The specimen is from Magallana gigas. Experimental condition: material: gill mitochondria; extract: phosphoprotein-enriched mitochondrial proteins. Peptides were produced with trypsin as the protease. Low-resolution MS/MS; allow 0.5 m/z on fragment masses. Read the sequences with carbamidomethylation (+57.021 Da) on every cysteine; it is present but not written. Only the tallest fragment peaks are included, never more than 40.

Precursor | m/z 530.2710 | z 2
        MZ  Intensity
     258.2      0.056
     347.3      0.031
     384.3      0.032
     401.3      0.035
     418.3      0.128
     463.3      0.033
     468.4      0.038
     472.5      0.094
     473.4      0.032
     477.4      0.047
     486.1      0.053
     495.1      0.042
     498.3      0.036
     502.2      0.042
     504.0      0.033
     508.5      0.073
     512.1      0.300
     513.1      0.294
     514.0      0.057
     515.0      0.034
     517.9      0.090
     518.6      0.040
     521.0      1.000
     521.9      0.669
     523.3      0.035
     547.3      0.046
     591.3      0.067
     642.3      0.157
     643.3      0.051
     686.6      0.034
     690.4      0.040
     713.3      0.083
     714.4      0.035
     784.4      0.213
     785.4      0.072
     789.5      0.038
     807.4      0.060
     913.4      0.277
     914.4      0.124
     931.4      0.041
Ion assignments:
| m/z | ion |
|---|---|
| 521.0 | precursor-H2O++ |
| 913.4 | b8 |
| 784.4 | b7 |
| 642.3 | b5 |
| 418.3 | y4 |
| 914.4 | b8 iso1 |
| 713.3 | b6 |
| 785.4 | b7 iso1 |
| 258.2 | y2-H2O |
| 643.3 | b5 iso1 |
| 547.3 | y5 |
| 789.5 | y7 |
| 401.3 | y4-NH3 |
| 714.4 | b6 iso1 |
| 384.3 | b3 |
| 347.3 | y3 |
Peptide matches:
1. NRIEEAAEK (prob. 90%)
PTMs: none
Formula: C43H74N14O17
Precursor error: -7.7 ppm
Matched intensity: 51%
Bond coverage: 7 of 8
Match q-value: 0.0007
Precursor neutral mass: 1058.527 Da
Order not shown by the fragments: N1-R2